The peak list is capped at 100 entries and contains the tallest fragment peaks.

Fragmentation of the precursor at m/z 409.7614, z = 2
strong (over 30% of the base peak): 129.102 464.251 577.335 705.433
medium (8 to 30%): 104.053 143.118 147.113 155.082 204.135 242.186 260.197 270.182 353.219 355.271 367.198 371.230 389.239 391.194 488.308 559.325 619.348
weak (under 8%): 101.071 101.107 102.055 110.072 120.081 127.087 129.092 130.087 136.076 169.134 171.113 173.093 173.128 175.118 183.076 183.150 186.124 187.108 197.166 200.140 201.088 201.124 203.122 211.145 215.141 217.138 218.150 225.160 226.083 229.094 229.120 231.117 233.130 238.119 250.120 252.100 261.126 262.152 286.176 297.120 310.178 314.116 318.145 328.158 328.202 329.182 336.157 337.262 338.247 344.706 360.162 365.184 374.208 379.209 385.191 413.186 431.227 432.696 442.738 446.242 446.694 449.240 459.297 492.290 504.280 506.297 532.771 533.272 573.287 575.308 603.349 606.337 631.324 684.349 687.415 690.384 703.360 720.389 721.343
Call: IKLPYGK
Match confidence: very strong
Mods: none | Chemical formula: C40H67N9O9 | Theoretical neutral mass: 817.5062 Da | Precursor mass error: +2.5 ppm | Intensity explained: 59% | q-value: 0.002 | Protein: Ferredoxin--nitrite reductase (Celly_1972, F0RD93) | Location: 59-65
Assigned peaks:
| m/z | ion |
|---|---|
| 101.107 | imm. K |
| 129.102 | y1-H2O+ |
| 130.087 | y1-NH3+ |
| 136.076 | imm. Y |
| 147.113 | y1+ |
| 183.150 | int(LP-CO) |
| 186.124 | y2-H2O+ |
| 187.108 | y2-NH3+ |
| 204.135 | y2+ |
| 211.145 | int(LP) |
| 218.150 | b4-NH3++ |
| 225.160 | b2-NH3+ |
| 233.130 | int(PY-CO) |
| 242.186 | b2+ |
| 261.126 | int(PY) |
| 318.145 | int(PYG) |
| 337.262 | b3-H2O+ |
| 338.247 | b3-NH3+ |
| 344.706 | y6-NH3++ |
| 353.219 | y6++ |
| 355.271 | b3+ |
| 367.198 | y3+ |
| 374.208 | int(LPY) |
| 431.227 | int(LPYG) |
| 446.242 | y4-H2O+ |
| 464.251 | y4+ |
| 577.335 | y5+ |
| 705.433 | y6+ |
Probably mixed in: EAMVEIK, 2+, precursor 410.22. Ions: b2+ 201.088, y2+ 260.197, y3+ 389.239, y4+ 488.308, y5+ 619.348, y6+ 690.384

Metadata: The study's record names Cellulophaga lytica and Pseudosulfitobacter pseudonitzschiae. The sample: material: cells from agar colonies; medium: RMAR agar (1.2% agar). Protein cleavage by trypsin. Measured on Orbitrap Exploris 480 (HCD).